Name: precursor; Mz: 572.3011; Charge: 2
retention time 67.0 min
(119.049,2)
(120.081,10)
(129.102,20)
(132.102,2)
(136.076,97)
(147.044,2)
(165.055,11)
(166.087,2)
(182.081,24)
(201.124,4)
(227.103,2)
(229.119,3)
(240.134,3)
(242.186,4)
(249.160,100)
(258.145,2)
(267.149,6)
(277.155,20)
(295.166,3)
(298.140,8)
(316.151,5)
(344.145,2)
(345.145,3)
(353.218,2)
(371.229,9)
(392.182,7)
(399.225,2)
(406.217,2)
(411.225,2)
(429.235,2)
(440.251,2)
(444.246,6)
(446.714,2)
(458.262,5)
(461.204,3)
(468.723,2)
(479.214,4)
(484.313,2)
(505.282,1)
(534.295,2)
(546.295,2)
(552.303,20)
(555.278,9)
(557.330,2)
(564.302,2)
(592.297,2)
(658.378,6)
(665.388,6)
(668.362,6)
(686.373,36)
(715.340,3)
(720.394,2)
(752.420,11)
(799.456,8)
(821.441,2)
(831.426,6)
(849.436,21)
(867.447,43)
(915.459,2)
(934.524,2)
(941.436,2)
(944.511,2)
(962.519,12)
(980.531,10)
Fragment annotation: y1 182.081, y2 295.166, y4 552.303, y5 665.388, y6 752.420, y7 867.447, y8 980.531, b2 277.155, b3 392.182, b4 479.214, b5 592.297, b6 720.394, b7 849.436, b8 962.519, y4-H2O 534.295, b4-H2O 461.204, b7-H2O 831.426, b8-H2O 944.511, a2 249.160, a5 564.302, a7 821.441, a8 934.524, SI internal 201.124, LD internal 229.119, KE-H2O internal 240.134, IK internal 242.186, KE internal 258.145, LDS-H2O internal 298.140, LDS internal 316.151, IKE-H2O internal 353.218, IKE internal 371.229, LDSI internal 429.235, DSIK internal 444.246, SIKE internal 458.262, IKEL internal 484.313, Y immonium 136.076
Likeliest peptide: YLDSIKELY
Confidence: 99%
Mods: none | Calculated mass: 1142.5859 Da | Mass error: +1.5 ppm | Explained intensity: 75% | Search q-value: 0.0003 | Protein's organism: Homo sapiens | Neutral mass: 1142.588 Da | Residues whose order the peaks leave open: none

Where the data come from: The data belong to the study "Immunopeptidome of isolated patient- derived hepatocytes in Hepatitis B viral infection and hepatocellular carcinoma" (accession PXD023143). Origin (species): Homo sapiens. Conditions of this sample: extract: HLA-I bound peptides (immunoprecipitation). Enzyme field: none; sample not digested. Acquisition: HCD on Orbitrap Fusion Lumos.